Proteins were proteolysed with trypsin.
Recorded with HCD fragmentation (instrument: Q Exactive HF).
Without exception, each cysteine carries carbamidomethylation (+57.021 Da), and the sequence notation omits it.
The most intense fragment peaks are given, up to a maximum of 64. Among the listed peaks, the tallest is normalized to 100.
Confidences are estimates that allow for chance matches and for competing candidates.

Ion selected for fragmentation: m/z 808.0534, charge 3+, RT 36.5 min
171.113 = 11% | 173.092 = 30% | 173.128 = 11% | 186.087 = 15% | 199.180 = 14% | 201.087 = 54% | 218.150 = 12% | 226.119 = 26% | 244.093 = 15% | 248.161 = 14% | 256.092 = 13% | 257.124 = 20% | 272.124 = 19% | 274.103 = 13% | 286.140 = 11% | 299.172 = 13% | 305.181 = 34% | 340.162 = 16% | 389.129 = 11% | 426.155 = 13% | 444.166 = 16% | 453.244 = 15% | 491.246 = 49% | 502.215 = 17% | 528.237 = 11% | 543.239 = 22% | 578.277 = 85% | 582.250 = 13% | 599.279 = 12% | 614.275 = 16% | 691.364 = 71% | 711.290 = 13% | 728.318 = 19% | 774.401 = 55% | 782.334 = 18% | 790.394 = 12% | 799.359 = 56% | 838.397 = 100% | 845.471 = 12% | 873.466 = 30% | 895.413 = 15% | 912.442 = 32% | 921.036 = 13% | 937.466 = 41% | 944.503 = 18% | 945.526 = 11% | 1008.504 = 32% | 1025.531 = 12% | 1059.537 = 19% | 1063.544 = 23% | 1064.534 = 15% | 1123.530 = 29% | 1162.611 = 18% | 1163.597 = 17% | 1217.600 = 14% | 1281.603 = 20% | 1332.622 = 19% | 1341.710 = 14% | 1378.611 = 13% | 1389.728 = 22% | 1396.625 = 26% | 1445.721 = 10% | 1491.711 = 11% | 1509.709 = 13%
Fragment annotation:
218.150 → y2 +AK
305.181 → y3 +S
491.246 → y5 +GE
578.277 → y6 +S
691.364 → y7 +L
838.397 → y8 +M(+15.99)
937.466 → y9 +V
1008.504 → y10 +A
1123.530 → y11 +D
1281.603 → y13 +GT
1396.625 → y14 +D
1509.709 → y15 +I
201.087 → b2 +AE
272.124 → b3 +A
543.239 → b6 +GDV
614.275 → b7 +A
728.318 → b8 +N
799.359 → b9 +A
912.442 → b10 +I
1025.531 → b11 +I
774.401 → y8-CH4SO
873.466 → y9-CH4SO
944.503 → y10-CH4SO
1059.537 → y11-CH4SO
1217.600 → y13-CH4SO
1332.622 → y14-CH4SO
1378.611 → y14-H2O
1445.721 → y15-CH4SO
1491.711 → y15-H2O
711.290 → b8-NH3
782.334 → b9-NH3
895.413 → b10-NH3
173.092 → a2
171.113 → int. VA
186.087 → int. AN
244.093 → int. AGD
256.092 → int. DGT-H2O
257.124 → int. ANA
274.103 → int. DGT
286.140 → int. DVA
299.172 → int. NAI
389.129 → int. DGTD
ID: AEAGDVANAIIDGTDAVM(+15.99)LSGESAK picked at isotope +1, 99%
Backbone bonds with an ion: 18 of 24 | Order not fixed by the main ion series: A1-E2, G4-V6, G13-T14, G21-E22, A24-K25